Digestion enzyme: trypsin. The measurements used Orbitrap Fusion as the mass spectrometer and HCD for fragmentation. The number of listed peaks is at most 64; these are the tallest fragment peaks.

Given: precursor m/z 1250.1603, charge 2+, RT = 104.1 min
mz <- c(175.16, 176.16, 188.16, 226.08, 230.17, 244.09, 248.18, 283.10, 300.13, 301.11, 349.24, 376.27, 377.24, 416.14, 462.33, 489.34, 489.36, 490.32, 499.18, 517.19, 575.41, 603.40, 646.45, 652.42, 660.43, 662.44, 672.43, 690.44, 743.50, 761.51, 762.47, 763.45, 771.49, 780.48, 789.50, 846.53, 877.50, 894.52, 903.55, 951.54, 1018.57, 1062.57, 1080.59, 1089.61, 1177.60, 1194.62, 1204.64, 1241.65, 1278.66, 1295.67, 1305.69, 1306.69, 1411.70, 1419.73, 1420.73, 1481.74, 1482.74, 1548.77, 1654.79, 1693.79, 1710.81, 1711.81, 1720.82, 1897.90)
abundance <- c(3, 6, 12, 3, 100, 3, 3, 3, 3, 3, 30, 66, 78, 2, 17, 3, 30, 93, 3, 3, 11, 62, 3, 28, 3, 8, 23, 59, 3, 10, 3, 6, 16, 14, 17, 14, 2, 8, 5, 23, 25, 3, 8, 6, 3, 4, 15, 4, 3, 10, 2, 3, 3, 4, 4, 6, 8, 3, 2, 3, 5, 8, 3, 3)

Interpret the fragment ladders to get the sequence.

A precursor at m/z 1250.1603 with charge 2+ means a neutral mass of 2498.306 Da.

y ladder from the C-terminus, baseline water + proton = 19.018:
y1 376.27: +357.25 = K(+229.16)
y2 489.36: +113.09 = L/I
y3 652.42: +163.06 = Y
y4 780.48: +128.06 = Q
y5 894.52: +114.04 = N
y6 951.54: +57.02 = G
y7 1080.59: +129.05 = E
y8 1194.62: +114.03 = N
y9 1295.67: +101.05 = T
y(n) 1481.74: +186.07 = a gap that fits W, or A + D, or E + G (order open)
y(n) 1710.81: +229.07 = a gap that fits D + N (order open)
From: last y ion; to: whole peptide (MH+); difference: 788.50 = a gap, not read here

For the b series, read from the N-terminus and start from a proton (1.007):
b1 377.24: +376.23 = F with the terminal +229.16
b2 490.32: +113.08 = L/I
b3 603.40: +113.08 = L/I
b4 690.44: +87.04 = S
b5 789.50: +99.06 = V
b6 846.53: +57.03 = G
b7 903.55: +57.02 = G
b8 1018.57: +115.02 = D
b9 1089.61: +71.04 = A
b10 1204.64: +115.03 = D
b11 1305.69: +101.05 = T
b12 1419.73: +114.04 = N
b13 1548.77: +129.04 = E

With a calculated mass of 2498.306 Da, (+229.16)-FLLSVGGDADTNEGNQYIK(+229.16) is the matched peptide. The ladders do not distinguish L from I.

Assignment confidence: 99%
Annotation: 376.27 y1, 489.36 y2, 652.42 y3, 780.48 y4, 894.52 y5, 951.54 y6, 1080.59 y7, 1194.62 y8, 1295.67 y9, 1481.74 y11, 1710.81 y14, 377.24 b1, 490.32 b2, 603.40 b3, 690.44 b4, 789.50 b5, 846.53 b6, 903.55 b7, 1018.57 b8, 1089.61 b9, 1204.64 b10, 1305.69 b11, 1419.73 b12, 1548.77 b13, 762.47 y4-H2O, 763.45 y4-NH3, 877.50 y5-NH3, 1062.57 y7-H2O, 1177.60 y8-NH3, 1278.66 y9-NH3, 1693.79 y14-NH3, 672.43 b4-H2O, 771.49 b5-H2O, 349.24 a1, 462.33 a2, 575.41 a3, 662.44 a4, 761.51 a5, 1241.65 precursor-NH3++, 226.08 NE-H2O internal, 244.09 NE internal, 283.10 NEG-H2O internal, 300.13 GNQ internal, 301.11 NEG internal, 230.17 whole tag, 1306.69 b11 isotope, 1420.73 b12 isotope, 1482.74 y11 isotope, 1711.81 y14 isotope